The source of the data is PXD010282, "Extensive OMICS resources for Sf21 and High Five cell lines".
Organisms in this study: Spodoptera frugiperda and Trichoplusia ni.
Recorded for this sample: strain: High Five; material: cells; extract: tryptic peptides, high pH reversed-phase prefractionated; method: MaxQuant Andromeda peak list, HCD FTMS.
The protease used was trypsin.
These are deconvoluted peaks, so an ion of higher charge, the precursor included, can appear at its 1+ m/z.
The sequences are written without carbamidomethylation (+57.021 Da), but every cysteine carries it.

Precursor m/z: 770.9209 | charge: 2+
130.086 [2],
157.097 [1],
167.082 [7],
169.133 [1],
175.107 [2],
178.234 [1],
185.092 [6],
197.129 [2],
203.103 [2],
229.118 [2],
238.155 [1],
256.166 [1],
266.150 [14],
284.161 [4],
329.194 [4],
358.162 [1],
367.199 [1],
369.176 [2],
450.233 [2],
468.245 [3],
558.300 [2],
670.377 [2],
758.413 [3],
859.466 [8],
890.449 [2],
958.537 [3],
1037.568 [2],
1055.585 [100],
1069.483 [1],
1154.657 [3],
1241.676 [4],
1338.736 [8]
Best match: TTPSVPVTSLTQPGR (prob. 99%)
Modifications: none; Theoretical neutral mass: 1539.8257 Da; Precursor error: +1.0 ppm; Matched intensity: 87%; Bond coverage: 9 of 14; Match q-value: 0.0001
Ions assigned:
y10	1055.585
internal PSV-H2O	266.150
y13	1338.736
y8	859.466
b2-H2O	185.092
y3	329.194
internal PSV	284.161
y12	1241.676
y9	958.537
b5-H2O	468.245
y7	758.413
y11	1154.657
y10-H2O	1037.568
b2	203.103
b4-H2O	369.176
y5	558.300
internal VP	197.129
a2	175.107
internal VP-CO	169.133